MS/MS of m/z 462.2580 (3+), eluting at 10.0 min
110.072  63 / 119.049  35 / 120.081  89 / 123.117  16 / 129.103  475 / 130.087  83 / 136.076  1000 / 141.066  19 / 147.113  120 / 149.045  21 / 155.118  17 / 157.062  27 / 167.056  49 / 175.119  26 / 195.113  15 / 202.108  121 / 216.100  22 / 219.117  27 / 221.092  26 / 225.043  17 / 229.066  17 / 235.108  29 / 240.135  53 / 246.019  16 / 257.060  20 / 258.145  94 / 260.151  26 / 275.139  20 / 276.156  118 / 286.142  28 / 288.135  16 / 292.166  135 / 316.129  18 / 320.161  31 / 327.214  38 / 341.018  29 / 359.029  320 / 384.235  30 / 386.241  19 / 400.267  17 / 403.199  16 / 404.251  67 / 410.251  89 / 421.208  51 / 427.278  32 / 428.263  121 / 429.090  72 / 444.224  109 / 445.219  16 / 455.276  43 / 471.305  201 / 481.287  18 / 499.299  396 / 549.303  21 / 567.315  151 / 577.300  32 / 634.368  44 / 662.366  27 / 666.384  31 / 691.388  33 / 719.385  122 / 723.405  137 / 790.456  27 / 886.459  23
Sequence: RVATAYGVYKEK (99%)
Calculated monoisotopic mass: 1383.7510 Da
Intensity explained: 71%
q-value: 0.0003
Protein match: thioredoxin-dependent peroxiredoxin (bcp, A0A0K2GAH9)
Organism: Nitrospira moscoviensis
Neutral mass: 1383.752 Da
Stretches of unproven order: R1-A3
Identified fragments:
m/z 129.103: y1-H2O
m/z 130.087: y1-NH3
m/z 136.076: imm(Y)
m/z 147.113: y1
m/z 221.092: internal YG
m/z 235.108: internal AY
m/z 258.145: y2-H2O
m/z 276.156: y2
m/z 292.166: internal YK
m/z 320.161: internal YGV
m/z 327.214: b3
m/z 386.241: y3-H2O
m/z 400.267: a4
m/z 403.199: internal YKE-H2O
m/z 404.251: y3
m/z 410.251: b4-H2O
m/z 421.208: internal YKE
m/z 428.263: b4
m/z 471.305: a5
m/z 481.287: b5-H2O
m/z 499.299: b5
m/z 549.303: y4-H2O
m/z 567.315: y4
m/z 634.368: a6
m/z 662.366: b6
m/z 666.384: y5
m/z 691.388: a7
m/z 719.385: b7
m/z 723.405: y6

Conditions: The analysed material came from Nitrospira moscoviensis. Sample conditions: strain: M-1; genome: NZ_CP011801.1; material: cells; medium: NOB mineral salts medium with nitrite; setting: membrane bioreactor, steady state; extract: membrane protein fraction (DDM solubilised). Proteins were subjected to digestion with trypsin. Instrument of acquisition: Q Exactive.